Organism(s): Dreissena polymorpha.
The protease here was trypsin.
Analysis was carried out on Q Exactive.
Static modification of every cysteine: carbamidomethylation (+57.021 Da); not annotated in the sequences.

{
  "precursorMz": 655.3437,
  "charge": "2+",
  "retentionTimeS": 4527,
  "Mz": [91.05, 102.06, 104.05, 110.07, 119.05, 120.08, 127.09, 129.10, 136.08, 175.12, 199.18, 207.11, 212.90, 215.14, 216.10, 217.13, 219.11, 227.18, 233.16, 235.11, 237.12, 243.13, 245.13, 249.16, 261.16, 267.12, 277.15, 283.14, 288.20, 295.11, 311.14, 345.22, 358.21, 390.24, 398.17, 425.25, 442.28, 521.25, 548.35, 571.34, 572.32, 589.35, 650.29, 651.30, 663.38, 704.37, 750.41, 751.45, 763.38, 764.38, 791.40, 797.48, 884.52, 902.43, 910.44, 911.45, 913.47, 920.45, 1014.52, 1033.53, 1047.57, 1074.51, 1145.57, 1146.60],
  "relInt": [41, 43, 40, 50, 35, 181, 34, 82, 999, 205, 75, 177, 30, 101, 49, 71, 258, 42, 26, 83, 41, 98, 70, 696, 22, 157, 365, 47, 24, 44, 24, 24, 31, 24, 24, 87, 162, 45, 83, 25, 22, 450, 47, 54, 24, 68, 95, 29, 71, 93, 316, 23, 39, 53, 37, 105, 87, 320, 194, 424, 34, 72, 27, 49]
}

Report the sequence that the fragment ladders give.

Precursor: m/z 655.3437; charge: 2+; neutral mass: 1308.673 Da.

Take water plus a proton (19.018) as the start and read the y series from the C-terminus:
y1 175.12: +156.10 = R
y2 288.20: +113.08 = L/I
y3 345.22: +57.02 = G
y4 442.28: +97.06 = P
y5 589.35: +147.07 = F
y6 704.37: +115.02 = D
y7 791.40: +87.03 = S
y8 920.45: +129.05 = E
y9 1033.53: +113.08 = L/I
From the last y ion to the intact peptide (MH+): 276.15 = a mass that would fit L/I + Y

Start at 1.007 (a proton) and follow the b series from the N-terminus:
b2 277.15: +276.14 = a mass that would fit L/I + Y
b3 390.24: +113.09 = L/I

Sequence with mass gaps: {276.14}LESDFPGLR. Mass does not tell L from I, so L stands for either.

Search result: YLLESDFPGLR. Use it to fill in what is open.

The gap of 276.14 is YL, calculated 276.147.
The whole peptide comes to 1308.671 Da, against 1308.673 measured.

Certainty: confident, 99%
Annotated peaks: 102.06 immonium E; 120.08 immonium F; 136.08 immonium Y; 175.12 y1; 199.18 internal LL-CO; 215.14 internal LE-CO; 217.13 internal FP-CO; 227.18 internal LL; 243.13 internal LE; 245.13 internal FP; 249.16 a2; 277.15 b2; 288.20 y2; 345.22 y3; 390.24 b3; 425.25 y4-NH3; 442.28 y4; 572.32 y5-NH3; 589.35 y5; 704.37 y6; 791.40 y7; 902.43 y8-H2O; 920.45 y8; 1033.53 y9
Another precursor seems to contribute: YMTYSDFILR, 2+, precursor 654.82. Ions: 295.11 b2; 548.35 y4; 663.38 y5; 750.41 y6; 913.47 y7; 1014.52 y8; 1145.57 y9